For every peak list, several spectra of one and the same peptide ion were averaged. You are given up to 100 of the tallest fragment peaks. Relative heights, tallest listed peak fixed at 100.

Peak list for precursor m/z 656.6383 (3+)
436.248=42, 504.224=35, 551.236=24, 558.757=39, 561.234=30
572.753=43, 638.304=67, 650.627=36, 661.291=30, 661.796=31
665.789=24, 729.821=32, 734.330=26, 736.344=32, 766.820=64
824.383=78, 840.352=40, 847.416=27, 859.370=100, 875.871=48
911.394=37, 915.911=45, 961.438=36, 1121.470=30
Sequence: HLC[Carbamidomethyl]VHSIC[Carbamidomethyl]HWSDFAAK
Estimated confidence: 99%
Modified residues: carbamidomethylation on C3 and carbamidomethylation on C8; Stretches of unproven order: C3-V4, S11-D12
Identified fragments: [(436.248, "y4"), (504.224, "b8++"), (561.234, "y9++"), (572.753, "b9++"), (638.304, "y6"), (650.627, "p-H2O+++"), (661.291, "y11++"), (661.796, "y11++ iso1"), (665.789, "b10++"), (729.821, "y12++"), (734.330, "b6"), (766.820, "b12++"), (824.383, "y7"), (840.352, "b13++"), (847.416, "b7"), (859.370, "y14++"), (875.871, "b14++"), (911.394, "b15++"), (915.911, "y15++"), (961.438, "y8"), (1121.470, "y9")]

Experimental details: Sample origin: Zea mays. Ions fragmented via CID.